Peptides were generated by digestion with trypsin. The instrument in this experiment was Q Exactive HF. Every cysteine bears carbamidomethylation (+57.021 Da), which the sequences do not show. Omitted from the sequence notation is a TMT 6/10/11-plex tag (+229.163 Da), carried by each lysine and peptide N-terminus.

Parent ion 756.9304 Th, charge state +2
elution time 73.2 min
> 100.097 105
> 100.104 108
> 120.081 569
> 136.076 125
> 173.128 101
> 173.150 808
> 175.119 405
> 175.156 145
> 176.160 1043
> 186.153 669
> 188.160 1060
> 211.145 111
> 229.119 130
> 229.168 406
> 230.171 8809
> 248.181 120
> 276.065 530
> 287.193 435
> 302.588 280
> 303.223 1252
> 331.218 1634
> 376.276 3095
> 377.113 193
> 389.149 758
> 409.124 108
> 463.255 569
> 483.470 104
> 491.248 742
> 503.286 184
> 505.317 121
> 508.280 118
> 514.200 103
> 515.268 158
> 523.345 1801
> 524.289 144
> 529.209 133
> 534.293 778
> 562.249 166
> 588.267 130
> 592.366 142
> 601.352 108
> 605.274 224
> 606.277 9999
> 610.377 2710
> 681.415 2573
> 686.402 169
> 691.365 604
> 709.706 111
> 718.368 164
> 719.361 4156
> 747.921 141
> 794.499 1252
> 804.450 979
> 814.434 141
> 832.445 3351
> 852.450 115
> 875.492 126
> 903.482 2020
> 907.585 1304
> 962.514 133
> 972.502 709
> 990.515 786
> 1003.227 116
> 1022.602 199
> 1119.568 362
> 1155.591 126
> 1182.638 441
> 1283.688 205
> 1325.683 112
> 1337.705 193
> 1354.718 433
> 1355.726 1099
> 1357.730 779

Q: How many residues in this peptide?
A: Residues: 9.

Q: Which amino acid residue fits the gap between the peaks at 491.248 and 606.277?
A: Gap: 115.029 | Match: aspartate (D) | Residue mass: 115.027

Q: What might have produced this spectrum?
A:
1. TCDLLASFK 99%

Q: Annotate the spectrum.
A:
376.276,y1
523.345,y2
610.377,y3
681.415,y4
794.499,y5
907.585,y6
1022.602,y7
1182.638,y8
331.218,b1
491.248,b2
606.277,b3
719.361,b4
832.445,b5
903.482,b6
990.515,b7
592.366,y3-H2O
588.267,b3-H2O
814.434,b5-H2O
972.502,b7-H2O
1119.568,b8-H2O
303.223,a1
463.255,a2
691.365,a4
804.450,a5
875.492,a6
962.514,a7
747.921,prec-H2O^2
229.119,internal DL
276.065,internal CD
389.149,internal CDL
120.081,imm F
230.171,tag ion

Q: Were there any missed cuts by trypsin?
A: No missed sites.